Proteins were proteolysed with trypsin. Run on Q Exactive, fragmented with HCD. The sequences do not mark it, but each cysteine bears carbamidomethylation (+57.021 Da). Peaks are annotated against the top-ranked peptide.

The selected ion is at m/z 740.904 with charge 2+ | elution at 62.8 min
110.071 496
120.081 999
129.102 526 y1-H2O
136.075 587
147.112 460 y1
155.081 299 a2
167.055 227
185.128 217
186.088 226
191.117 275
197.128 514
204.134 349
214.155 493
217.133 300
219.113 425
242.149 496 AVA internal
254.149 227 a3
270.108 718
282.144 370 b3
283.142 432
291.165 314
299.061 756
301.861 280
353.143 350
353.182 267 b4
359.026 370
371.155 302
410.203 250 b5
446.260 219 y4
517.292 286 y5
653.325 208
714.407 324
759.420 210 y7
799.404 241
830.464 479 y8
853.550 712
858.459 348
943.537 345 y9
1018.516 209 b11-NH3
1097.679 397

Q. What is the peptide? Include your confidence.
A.
  [Gln->pyro-Glu]-QAVAGQLAEIAGELK	0.99

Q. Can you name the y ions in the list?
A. y1, y4, y5, y7, y8 and y9.

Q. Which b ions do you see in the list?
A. b3, b4 and b5.

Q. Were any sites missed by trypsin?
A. Missed cleavages: none.